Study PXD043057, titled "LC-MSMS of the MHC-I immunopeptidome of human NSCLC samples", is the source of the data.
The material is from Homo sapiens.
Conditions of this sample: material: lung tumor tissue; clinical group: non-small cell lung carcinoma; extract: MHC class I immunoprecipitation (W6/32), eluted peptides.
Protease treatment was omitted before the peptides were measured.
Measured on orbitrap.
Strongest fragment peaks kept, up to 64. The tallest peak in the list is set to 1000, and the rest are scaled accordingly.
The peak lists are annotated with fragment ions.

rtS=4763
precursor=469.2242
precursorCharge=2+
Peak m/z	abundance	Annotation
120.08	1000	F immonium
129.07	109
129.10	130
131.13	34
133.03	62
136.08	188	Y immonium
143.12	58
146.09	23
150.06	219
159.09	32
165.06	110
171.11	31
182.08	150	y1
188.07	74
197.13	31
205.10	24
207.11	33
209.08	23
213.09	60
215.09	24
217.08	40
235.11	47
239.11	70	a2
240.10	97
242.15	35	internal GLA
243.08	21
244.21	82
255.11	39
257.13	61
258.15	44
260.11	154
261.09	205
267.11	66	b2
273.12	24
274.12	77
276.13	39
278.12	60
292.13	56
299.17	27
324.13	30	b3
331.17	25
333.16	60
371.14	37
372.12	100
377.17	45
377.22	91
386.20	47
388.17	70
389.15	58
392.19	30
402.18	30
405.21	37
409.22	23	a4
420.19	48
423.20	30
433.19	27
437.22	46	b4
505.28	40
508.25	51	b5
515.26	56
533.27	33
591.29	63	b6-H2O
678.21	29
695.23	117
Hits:
1) HEGLATFY (confidence 0.98)
Modified residues: none
Share of listed intensity explained: 35%
Backbone bonds with an ion: 5 of 7
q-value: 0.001
Protein: 2',5'-phosphodiesterase 12 (PDE12, Q6L8Q7)
Position in protein: 379-386
Residues the ladder does not order: H1-E2, T6-F7